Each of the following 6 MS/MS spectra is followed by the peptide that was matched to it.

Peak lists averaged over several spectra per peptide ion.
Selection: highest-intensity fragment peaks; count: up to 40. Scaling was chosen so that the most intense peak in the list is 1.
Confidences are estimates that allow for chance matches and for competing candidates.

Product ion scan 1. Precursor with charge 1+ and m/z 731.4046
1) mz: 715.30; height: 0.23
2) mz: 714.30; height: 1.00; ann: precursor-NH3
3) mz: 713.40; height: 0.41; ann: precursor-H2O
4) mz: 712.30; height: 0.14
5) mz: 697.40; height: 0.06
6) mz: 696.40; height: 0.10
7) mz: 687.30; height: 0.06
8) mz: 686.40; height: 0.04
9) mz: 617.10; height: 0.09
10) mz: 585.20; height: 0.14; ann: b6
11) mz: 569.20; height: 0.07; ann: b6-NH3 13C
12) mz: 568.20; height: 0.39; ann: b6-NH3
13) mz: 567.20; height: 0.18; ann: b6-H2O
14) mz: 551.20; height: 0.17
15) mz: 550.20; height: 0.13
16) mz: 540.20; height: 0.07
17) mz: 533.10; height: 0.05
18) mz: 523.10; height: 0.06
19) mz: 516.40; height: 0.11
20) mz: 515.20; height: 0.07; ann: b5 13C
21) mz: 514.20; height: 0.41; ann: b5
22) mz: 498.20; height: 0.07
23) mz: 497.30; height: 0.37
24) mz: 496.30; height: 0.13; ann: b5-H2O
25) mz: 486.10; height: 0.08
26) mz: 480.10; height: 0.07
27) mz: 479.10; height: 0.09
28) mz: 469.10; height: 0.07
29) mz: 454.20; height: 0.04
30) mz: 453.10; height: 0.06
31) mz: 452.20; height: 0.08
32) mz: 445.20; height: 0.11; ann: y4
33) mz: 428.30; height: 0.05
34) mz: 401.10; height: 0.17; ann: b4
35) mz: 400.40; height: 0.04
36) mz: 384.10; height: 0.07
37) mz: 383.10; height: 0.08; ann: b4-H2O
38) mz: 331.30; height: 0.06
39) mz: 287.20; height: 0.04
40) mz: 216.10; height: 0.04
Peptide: NTANIAK (confidence 99%)
Mods: none
Elemental formula: C30H54N10O11
Bond coverage: 4 of 6
From protein: Cell division topological specificity factor (minE, P0A734)
Taxon: Escherichia coli

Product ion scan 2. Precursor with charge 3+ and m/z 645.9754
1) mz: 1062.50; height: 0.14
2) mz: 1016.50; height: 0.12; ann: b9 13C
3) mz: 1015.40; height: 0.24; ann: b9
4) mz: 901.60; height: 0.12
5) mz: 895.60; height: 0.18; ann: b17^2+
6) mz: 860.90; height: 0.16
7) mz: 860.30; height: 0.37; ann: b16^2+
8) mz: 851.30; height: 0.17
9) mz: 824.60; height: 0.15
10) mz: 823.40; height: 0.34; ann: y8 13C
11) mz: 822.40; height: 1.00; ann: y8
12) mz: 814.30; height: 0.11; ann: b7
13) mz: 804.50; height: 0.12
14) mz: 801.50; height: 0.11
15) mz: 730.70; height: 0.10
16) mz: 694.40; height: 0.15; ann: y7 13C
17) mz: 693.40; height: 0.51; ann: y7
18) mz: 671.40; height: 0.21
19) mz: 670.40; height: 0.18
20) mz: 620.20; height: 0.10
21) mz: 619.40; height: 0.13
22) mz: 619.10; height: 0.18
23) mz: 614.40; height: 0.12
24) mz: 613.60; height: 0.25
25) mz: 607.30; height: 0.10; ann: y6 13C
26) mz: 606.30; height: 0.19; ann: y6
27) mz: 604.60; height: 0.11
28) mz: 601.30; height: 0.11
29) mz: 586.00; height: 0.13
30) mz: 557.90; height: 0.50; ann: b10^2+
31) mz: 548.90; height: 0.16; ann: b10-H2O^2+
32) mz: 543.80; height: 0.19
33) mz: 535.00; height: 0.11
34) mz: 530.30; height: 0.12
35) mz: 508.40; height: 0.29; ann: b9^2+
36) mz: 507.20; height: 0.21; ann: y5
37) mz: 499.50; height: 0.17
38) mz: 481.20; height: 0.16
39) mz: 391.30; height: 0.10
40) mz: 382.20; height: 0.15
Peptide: VDHYADLSNVESVM[+15.9949]AAAK (confidence 99%)
Mods: oxidation on M14
Elemental formula: C82H130N22O30S
Bond coverage: 8 of 17
From protein: 3-dehydroquinate dehydratase (aroD, P05194)
Taxon: Escherichia coli

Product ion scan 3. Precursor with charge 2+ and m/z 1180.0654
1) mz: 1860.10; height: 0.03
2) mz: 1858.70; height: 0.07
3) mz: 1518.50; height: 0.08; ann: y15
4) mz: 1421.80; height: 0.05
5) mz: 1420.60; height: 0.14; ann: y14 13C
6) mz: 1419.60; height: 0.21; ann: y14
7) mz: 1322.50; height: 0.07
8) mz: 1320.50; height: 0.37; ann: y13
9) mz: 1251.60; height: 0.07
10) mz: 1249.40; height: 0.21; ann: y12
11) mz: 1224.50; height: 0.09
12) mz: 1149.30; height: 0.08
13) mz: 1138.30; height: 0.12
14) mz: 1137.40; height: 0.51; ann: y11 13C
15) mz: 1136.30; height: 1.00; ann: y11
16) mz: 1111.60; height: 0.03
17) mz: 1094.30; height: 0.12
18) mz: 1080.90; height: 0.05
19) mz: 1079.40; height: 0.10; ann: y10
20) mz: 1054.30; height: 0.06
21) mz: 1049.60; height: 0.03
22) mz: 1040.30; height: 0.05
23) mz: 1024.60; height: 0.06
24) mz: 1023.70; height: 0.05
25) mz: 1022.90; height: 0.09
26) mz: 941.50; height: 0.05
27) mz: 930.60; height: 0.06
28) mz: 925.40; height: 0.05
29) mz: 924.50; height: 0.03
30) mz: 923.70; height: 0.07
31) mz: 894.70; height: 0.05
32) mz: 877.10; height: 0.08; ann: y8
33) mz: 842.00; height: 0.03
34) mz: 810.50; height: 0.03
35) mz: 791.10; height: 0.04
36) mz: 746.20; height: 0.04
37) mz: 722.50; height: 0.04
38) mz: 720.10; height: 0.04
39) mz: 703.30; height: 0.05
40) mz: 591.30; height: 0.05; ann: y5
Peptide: WDLSPQNVVAIGDSGNDAEMLK (confidence 90%)
Mods: none
Elemental formula: C101H159N27O36S
Bond coverage: 8 of 21
From protein: Sugar phosphatase YbiV (ybiV, P75792)
Taxon: Escherichia coli

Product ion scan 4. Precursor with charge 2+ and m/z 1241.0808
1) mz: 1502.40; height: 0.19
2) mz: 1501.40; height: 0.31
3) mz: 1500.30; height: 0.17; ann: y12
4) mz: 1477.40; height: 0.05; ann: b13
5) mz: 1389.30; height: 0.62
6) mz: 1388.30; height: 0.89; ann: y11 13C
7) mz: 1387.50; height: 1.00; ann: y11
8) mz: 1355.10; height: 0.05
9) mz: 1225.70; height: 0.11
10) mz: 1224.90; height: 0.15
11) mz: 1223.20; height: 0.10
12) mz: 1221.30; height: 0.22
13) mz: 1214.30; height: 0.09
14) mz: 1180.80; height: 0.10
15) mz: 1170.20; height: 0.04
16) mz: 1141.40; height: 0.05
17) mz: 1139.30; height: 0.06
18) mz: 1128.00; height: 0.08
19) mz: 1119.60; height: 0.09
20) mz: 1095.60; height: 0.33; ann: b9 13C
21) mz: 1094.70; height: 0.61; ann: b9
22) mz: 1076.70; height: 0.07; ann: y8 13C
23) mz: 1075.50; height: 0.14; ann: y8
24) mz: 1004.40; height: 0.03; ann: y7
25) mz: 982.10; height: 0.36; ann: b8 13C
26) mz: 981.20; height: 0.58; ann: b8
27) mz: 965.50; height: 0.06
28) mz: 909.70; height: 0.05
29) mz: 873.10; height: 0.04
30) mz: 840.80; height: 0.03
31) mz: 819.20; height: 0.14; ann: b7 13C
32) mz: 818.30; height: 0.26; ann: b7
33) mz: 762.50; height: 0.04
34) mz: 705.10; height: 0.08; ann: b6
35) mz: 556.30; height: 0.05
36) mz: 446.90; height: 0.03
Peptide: Q[-17.0265]EYTSLLYIPSQAPWDMWNR (confidence 90%)
Mods: cyclisation to pyroglutamate on Q1
Elemental formula: C115H161N27O33S
Bond coverage: 6 of 19
From protein: Chaperone protein HtpG (htpG, P0A6Z3)
Taxon: Escherichia coli

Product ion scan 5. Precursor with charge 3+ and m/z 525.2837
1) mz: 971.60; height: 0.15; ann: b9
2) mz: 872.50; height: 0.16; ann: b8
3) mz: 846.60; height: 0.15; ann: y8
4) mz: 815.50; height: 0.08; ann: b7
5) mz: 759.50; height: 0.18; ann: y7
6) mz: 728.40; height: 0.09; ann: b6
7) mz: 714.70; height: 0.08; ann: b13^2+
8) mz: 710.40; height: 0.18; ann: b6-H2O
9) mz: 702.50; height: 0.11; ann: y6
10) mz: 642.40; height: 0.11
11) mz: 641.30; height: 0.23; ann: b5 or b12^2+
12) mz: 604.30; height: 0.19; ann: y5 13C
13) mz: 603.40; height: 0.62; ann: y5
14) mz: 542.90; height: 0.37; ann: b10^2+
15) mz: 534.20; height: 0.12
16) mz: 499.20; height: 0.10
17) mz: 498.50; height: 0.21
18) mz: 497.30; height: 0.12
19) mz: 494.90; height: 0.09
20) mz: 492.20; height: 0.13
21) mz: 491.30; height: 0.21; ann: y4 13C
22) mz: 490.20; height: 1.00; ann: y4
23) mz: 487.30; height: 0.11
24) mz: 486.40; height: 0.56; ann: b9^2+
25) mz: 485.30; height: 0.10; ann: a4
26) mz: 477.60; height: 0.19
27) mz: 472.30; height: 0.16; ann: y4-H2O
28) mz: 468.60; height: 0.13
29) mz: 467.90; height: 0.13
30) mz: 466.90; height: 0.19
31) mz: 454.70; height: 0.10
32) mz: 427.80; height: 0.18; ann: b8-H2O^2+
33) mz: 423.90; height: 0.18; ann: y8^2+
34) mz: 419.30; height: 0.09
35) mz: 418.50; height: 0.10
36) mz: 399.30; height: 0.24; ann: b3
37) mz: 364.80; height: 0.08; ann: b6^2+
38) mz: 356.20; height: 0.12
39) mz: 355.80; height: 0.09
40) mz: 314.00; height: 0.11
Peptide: RIENQSSGVIPVM[+15.9949]K (confidence 99%)
Mods: oxidation on M13
Elemental formula: C66H116N20O22S
Bond coverage: 7 of 13
From protein: Ribonucleoside-diphosphate reductase 2 subunit alpha (nrdE, P39452)
Taxon: Escherichia coli

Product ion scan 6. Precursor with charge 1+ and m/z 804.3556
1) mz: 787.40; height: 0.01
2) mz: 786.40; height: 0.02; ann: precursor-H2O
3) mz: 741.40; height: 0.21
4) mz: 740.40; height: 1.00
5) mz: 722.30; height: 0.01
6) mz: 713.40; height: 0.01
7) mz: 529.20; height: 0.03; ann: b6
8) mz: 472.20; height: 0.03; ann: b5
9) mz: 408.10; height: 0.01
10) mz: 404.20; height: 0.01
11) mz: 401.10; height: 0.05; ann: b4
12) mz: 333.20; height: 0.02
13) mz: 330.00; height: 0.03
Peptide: Q[-17.0265]AM[+15.9949]AAGEK (confidence 90%)
Mods: cyclisation to pyroglutamate on Q1 and oxidation on M3
Elemental formula: C32H53N9O13S
Bond coverage: 3 of 7
From protein: 2-oxoglutarate dehydrogenase E1 component (sucA, P0AFG3)
Taxon: Escherichia coli

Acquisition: Sampled organism(s): Escherichia coli. Tandem mass spectra were obtained by CID. Fragment masses are of low resolution, good to about 0.5 m/z.